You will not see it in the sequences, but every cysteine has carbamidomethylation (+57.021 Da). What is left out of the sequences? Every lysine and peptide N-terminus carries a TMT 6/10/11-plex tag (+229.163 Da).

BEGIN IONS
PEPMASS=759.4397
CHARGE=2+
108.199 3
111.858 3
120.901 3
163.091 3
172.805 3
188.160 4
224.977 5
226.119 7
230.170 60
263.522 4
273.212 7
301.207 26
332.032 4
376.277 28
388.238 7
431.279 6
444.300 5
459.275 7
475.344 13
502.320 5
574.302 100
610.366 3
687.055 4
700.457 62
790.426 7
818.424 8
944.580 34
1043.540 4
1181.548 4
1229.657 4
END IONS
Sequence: ASADPFPQVK (prob. 99%)
Modifications: only the fixed ones
Molecular formula: C64[13C]8H114N14[15N]2O19
Error: -0.4 ppm
Explained intensity: 87%
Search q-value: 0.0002
Measured neutral mass: 1516.865 Da
Cleavage: one end was not made by the enzyme
Order not shown by the fragments: P5-F6, P7-Q8
Peaks accounted for: 376.28 (y1), 475.34 (y2), 700.46 (y4), 944.58 (y6), 301.21 (b1), 388.24 (b2), 459.28 (b3), 574.30 (b4), 818.42 (b6), 1043.54 (b8), 273.21 (a1), 431.28 (a3), 790.43 (a6), 226.12 (int. PQ), 230.17 (tag ion)

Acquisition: The biological material was derived from Homo sapiens. Kinobeads competition pull-down with PARP inhibitors (olaparib, talazoparib, niraparib) in a lysate mix of human cell lines and placenta, in a 9-point dose-response with TMT quantification. The aim is to find kinase off-targets of each inhibitor. Digestion: trypsin.